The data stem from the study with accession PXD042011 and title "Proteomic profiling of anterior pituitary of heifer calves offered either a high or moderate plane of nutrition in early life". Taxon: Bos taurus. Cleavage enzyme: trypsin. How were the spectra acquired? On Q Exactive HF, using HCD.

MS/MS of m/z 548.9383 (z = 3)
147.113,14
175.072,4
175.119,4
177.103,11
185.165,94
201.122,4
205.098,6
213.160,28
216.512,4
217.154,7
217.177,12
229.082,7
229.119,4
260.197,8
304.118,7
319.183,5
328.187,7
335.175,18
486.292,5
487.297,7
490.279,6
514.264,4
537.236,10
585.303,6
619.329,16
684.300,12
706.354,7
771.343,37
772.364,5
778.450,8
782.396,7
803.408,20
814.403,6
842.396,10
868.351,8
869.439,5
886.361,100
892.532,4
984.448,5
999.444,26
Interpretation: RDELAEGAPSEAMLR (0.90)
Chemical formula: C67H113N21O25S
Calculated mass: 1643.7937 Da
Precursor error: -0.4 ppm
Matched intensity: 14%
Backbone bonds with an ion: 7 of 14
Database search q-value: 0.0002
Source protein: Neuroendocrine convertase 1 (PCSK1, Q9GLR1)
Neutral mass: 1643.793 Da
Order not fixed by the main ion series: R1-L4, E6-A8, A12-L14
Fragment assignments:
y1: 175.119
y4: 490.279
b4: 514.264
b5: 585.303
y5: 619.329
y6: 706.354
y7: 803.408
a8: 814.403
b8: 842.396